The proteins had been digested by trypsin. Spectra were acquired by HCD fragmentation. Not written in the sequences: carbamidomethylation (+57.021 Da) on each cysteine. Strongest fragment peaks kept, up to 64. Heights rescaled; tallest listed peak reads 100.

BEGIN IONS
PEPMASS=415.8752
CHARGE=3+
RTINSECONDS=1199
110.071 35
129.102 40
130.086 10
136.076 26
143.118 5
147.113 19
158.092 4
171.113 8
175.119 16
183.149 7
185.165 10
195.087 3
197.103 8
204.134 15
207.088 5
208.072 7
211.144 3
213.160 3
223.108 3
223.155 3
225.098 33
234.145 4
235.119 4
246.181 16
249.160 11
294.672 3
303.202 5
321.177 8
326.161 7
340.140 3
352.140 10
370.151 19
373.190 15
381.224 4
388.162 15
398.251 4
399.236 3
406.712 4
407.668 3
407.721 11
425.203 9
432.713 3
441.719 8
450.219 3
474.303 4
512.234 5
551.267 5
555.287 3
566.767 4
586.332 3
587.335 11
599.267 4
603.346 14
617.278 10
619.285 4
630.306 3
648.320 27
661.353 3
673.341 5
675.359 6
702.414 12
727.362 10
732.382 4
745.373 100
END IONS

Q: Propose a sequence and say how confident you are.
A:
1. IYSHPPTESSK [almost certain, 99%]

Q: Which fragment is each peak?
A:
imm H	110.071
y1-H2O	129.102
y1-NH3	130.086
imm Y	136.076
y1	147.113
internal SH-CO	197.103
internal SH-H2O	207.088
internal SH	225.098
y2	234.145
internal HP	235.119
a2	249.160
y3	321.177
internal YSH-H2O	370.151
y7^2+	373.190
internal YSH	388.162
internal PPTE	425.203
y8-H2O^2+	432.713
y8^2+	441.719
y4	450.219
internal PPTES	512.234
y5	551.267
y10^2+	566.767
internal PPTESS	599.267
y6-H2O	630.306
y6	648.320
y7-H2O	727.362
y7	745.373

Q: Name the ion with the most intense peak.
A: The peak at m/z 745.373 comes from y7, that is, the last 7 residues (PPTESSK), charge 1+.

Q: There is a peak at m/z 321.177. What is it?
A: It is y3 at m/z 321.177: the last 3 residues (SSK), charge 1+.